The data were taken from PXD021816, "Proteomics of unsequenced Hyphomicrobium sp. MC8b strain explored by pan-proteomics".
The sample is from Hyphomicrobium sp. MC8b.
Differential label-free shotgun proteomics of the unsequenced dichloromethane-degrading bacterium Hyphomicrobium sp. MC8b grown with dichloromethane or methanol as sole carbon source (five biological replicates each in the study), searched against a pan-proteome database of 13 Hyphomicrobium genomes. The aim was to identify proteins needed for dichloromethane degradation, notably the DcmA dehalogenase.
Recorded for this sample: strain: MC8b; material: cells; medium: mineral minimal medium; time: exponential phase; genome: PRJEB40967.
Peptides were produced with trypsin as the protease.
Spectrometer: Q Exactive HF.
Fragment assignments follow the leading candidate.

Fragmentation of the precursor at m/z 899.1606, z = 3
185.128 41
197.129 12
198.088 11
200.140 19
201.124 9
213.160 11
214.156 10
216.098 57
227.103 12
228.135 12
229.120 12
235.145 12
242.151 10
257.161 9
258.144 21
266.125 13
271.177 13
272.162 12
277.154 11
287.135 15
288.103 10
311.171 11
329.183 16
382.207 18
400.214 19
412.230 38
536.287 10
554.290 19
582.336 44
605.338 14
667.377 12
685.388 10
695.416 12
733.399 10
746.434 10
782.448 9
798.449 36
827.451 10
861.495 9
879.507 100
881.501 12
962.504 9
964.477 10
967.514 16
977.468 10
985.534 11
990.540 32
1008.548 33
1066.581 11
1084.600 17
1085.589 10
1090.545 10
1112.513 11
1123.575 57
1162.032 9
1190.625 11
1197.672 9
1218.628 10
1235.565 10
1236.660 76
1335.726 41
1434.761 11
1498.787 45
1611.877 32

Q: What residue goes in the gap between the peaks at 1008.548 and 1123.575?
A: Observed difference: 115.027. Matching residue: aspartate (D). Residue mass: 115.027.

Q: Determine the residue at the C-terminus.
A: It is lysine (K).

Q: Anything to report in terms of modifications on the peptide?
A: None to report.

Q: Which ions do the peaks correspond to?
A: 412.230 y3 | 582.336 y5 | 695.416 y6 | 782.448 y7 | 879.507 y8 | 1008.548 y9 | 1123.575 y10 | 1236.660 y11 | 1335.726 y12 | 1498.787 y13 | 1611.877 y14 | 185.128 b2 | 272.162 b3 | 400.214 b4 | 985.534 b11 | 1084.600 b12 | 1197.672 b13 | 257.161 y2-H2O | 258.144 y2-NH3 | 861.495 y8-H2O | 990.540 y9-H2O | 382.207 b4-H2O | 967.514 b11-H2O | 1066.581 b12-H2O | 198.088 SQ-H2O internal | 201.124 SI internal | 213.160 VL internal | 214.156 QI-CO internal | 216.098 SQ internal | 227.103 EP internal | 229.120 LD internal | 242.151 QI internal | 266.125 HQ internal | 277.154 LY internal | 287.135 ASQ internal | 311.171 SQI-H2O internal | 329.183 SQI internal | 605.338 PSIGLH internal

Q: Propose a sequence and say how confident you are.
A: LASQIGSGLTGVLYVLDEPSIGLHQK [0.99]